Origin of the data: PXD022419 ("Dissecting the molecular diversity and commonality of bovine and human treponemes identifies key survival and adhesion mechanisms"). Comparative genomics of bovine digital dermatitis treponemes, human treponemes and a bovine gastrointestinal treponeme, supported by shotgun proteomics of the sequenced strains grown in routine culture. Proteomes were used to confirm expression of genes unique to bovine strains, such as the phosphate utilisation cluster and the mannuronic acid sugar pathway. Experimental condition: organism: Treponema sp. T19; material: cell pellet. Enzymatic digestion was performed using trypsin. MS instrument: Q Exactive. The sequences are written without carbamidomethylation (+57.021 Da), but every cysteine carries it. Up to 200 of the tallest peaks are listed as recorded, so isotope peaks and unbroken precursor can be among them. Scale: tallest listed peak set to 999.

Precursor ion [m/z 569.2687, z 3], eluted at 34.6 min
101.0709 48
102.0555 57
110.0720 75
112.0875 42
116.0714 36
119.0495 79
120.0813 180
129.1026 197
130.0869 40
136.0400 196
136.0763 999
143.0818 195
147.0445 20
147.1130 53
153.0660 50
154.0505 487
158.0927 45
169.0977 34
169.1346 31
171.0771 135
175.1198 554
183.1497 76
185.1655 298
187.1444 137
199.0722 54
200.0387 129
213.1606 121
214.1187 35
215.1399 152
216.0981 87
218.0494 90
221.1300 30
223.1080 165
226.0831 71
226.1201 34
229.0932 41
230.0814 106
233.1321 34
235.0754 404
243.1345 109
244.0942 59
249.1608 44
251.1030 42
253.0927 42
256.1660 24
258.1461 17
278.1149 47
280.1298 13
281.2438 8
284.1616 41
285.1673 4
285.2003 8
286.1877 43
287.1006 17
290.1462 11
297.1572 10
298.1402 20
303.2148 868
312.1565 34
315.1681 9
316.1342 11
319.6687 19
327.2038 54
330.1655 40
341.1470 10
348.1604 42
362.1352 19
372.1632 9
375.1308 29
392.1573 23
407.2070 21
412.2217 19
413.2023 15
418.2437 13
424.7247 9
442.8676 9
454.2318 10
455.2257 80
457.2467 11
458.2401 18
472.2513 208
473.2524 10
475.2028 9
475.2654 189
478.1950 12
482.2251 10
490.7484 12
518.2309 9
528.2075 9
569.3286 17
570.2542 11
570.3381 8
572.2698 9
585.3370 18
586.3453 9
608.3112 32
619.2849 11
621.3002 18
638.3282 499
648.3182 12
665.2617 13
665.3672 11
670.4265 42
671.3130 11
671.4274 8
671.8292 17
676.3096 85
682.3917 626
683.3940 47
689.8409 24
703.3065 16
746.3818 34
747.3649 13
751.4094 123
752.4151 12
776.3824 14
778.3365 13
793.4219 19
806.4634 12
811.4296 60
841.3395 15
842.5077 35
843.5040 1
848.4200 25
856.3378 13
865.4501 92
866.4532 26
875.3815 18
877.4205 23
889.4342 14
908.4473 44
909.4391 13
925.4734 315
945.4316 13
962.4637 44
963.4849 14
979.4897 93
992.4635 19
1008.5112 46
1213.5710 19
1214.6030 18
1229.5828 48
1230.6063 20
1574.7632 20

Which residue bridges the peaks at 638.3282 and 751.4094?
The difference is 113.0812, which corresponds to leucine or isoleucine (L/I), residue mass 113.0841.

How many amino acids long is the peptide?
14 amino acid residues.

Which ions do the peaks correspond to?
175.1198 is y1, 303.2148 is y2, 418.2437 is y3, 475.2654 is y4, 638.3282 is y5, 319.6687 is y5^2, 751.4094 is y6, 865.4501 is y7, 979.4897 is y8, 1229.5828 is y10, 235.0754 is b2, 348.1604 is b3, 841.3395 is b7, 158.0927 is y1-NH3, 286.1877 is y2-NH3, 457.2467 is y4-H2O, 458.2401 is y4-NH3, 621.3002 is y5-NH3, 848.4200 is y7-NH3, 424.7247 is y7-NH3^2, 962.4637 is y8-NH3, 671.3130 is y11-NH3^2, 171.0771 is b2-CH4SO, 284.1616 is b3-CH4SO, 413.2023 is b4-CH4SO, 215.1399 is int IE-CO, 223.1080 is int SY-CO, 229.0932 is int NN, 243.1345 is int IE, 251.1030 is int SY, 278.1149 is int YN, 312.1565 is int IES-H2O, 330.1655 is int IES, 392.1573 is int YNN, 102.0555 is imm(E), 112.0875 is imm(R-NH3), 136.0763 is imm(Y), 285.1673 is b3-CH4SO isotope, 752.4151 is y6 isotope, 866.4532 is y7 isotope

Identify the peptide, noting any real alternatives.
SM[Oxidation]IESYNNLYGDKR
Assignment confidence: firm

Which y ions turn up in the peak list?
y1, y2, y3, y4, y5, y6, y7, y8 and y10.

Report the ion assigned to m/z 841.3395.
The peak at m/z 841.3395 is the ion b7, which here means the first 7 residues (SMIESYN), charge 1+.

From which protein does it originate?
Peptidase M20 dimerisation domain-containing protein (HMPREF9195_00458, A0AA87TFN8, Treponema medium), residues 358 to 371.